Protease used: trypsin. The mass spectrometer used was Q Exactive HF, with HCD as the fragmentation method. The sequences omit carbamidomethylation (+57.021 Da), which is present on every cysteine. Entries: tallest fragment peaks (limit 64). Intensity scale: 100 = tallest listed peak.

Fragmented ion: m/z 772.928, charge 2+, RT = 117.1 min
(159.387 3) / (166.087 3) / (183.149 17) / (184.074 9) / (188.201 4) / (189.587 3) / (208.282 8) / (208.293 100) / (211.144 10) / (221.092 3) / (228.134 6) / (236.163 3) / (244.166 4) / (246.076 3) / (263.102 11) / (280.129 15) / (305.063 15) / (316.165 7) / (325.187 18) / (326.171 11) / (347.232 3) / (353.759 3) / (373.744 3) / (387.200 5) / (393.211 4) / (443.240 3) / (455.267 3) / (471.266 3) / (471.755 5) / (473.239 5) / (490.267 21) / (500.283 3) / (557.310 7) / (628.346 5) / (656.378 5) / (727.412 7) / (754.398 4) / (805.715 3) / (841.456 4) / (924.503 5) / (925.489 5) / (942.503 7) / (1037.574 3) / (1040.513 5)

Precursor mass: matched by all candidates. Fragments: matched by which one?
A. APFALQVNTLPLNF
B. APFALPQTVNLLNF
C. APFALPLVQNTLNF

Candidate A.

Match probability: 99%
Fragment matches:
166.087 → y1
263.102 → y2-NH3
280.129 → y2
316.165 → b3
325.187 → int(PLN)
387.200 → b4
393.211 → y3
473.239 → y4-NH3
490.267 → y4
500.283 → b5
557.310 → int(PFALQ)
628.346 → b6
656.378 → int(PFALQV)
727.412 → b7
841.456 → b8
942.503 → b9
1037.574 → b10-H2O